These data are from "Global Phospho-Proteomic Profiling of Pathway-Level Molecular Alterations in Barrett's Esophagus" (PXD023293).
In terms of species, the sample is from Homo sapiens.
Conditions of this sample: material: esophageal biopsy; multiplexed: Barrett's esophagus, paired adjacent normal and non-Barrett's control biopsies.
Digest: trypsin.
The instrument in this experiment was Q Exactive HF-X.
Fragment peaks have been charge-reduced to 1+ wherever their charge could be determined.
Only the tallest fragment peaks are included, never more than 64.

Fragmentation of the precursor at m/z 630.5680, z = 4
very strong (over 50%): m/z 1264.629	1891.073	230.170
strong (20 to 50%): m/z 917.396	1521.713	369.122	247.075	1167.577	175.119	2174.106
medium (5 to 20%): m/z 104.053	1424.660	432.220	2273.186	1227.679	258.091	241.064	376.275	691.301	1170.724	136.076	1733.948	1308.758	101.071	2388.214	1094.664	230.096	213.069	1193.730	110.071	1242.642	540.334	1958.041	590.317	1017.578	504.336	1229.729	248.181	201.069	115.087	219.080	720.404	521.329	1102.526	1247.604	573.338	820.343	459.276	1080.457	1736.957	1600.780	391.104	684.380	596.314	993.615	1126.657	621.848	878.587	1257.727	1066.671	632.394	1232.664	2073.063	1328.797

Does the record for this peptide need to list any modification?
Yes, as follows: a TMT 6/10/11-plex tag on K6 and a TMT 6/10/11-plex tag on K8.

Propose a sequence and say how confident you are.
MDVTDK[+229.1629]YK[+229.1629]YPEGSDQER (secure)

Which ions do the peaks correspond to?
101.071 -> imm(Q), 104.053 -> imm(M), 136.076 -> imm(Y), 175.119 -> y(1), 219.080 -> a(2), 230.170 -> tag ion, 247.075 -> b(2), 432.220 -> y(3), 691.301 -> y(6), 720.404 -> b(8)(2+), 820.343 -> y(7), 878.587 -> internal K[+229.1629]YK[+229.1629], 917.396 -> y(8), 993.615 -> internal DK[+229.1629]YK[+229.1629], 1080.457 -> y(9), 1600.780 -> y(11), 1958.041 -> y(12), 2073.063 -> y(13), 2174.106 -> y(14), 2273.186 -> y(15), 2388.214 -> y(16)

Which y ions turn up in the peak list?
y1, y3, y6, y7, y8, y9, y11, y12, y13, y14, y15 and y16.